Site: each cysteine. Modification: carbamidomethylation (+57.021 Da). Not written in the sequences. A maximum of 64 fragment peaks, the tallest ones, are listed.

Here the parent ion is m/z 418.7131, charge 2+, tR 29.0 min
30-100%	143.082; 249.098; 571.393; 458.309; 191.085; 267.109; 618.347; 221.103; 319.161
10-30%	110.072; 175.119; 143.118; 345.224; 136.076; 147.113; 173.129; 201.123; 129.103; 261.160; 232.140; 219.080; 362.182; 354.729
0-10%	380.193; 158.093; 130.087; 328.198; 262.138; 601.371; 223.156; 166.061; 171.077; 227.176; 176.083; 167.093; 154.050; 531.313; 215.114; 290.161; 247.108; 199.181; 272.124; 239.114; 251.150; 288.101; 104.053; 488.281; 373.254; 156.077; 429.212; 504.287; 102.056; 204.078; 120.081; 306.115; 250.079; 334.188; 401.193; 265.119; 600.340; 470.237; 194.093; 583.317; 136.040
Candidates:
1. SMSLVGDK (confidence 0.98)
Mods: none; Cleavage: one end was not made by the enzyme; Residues the ladder does not order: S1-M2, L4-V5
Peaks accounted for: 104.053 immonium M, 129.103 y1-H2O+, 130.087 y1-NH3+, 147.113 y1+, 191.085 a2+, 219.080 b2+, 262.138 y2+, 288.101 b3-H2O+, 306.115 b3+, 319.161 y3+, 531.313 y5+, 600.340 y6-H2O+, 618.347 y6+

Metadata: Digestion protease: trypsin. These are HCD spectra acquired on Q Exactive HF.